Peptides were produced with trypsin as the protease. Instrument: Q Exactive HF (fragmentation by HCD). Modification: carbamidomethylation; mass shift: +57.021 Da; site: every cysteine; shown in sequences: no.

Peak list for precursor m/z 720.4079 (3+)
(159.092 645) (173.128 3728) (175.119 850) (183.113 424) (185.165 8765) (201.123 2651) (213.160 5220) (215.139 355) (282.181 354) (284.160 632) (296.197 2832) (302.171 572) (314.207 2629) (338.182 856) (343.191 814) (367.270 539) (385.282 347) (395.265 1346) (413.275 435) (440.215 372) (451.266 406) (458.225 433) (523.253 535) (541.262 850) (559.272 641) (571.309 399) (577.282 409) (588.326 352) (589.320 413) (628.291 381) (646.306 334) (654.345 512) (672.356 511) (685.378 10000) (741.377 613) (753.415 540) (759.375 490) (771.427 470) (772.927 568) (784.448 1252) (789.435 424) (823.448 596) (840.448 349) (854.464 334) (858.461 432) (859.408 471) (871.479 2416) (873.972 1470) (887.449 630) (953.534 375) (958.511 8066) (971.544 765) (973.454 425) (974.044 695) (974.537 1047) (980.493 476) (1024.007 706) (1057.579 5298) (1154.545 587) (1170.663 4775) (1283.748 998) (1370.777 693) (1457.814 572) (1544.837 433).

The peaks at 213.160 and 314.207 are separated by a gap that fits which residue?
It works out to 101.047, which fits threonine (T) (residue mass 101.048).

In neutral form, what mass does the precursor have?
Multiplying (m/z − 1.00728) by 3 gives a neutral mass of 2158.202 Da.

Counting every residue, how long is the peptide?
The peptide has 20 residues.

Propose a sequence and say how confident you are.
{"LVTVTTSSSILVSSVPHLYR": 0.99}

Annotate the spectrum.
175.119 → y1 +R
338.182 → y2 +Y
451.266 → y3 +L
588.326 → y4 +H
685.378 → y5 +P
343.191 → y5++
784.448 → y6 +V
871.479 → y7 +S
958.511 → y8 +S
1057.579 → y9 +V
1170.663 → y10 +L
1283.748 → y11 +I
1370.777 → y12 +S
1457.814 → y13 +S
1544.837 → y14 +S
772.927 → y14++
823.448 → y15++ +T
873.972 → y16++ +T
213.160 → b2 +LV
314.207 → b3 +T
413.275 → b4 +V
789.435 → b8
296.197 → b3-H2O
395.265 → b4-H2O
771.427 → b8-H2O
858.461 → b9-H2O
971.544 → b10-H2O
185.165 → a2
385.282 → a4
173.128 → int. VT-CO
183.113 → int. VT-H2O
201.123 → int. VT
284.160 → int. SVP
302.171 → int. TVT

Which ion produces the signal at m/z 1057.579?
Ion y9 is the peak at m/z 1057.579: the last 9 residues (VSSVPHLYR), charge 1+.

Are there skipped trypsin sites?
The peptide contains none.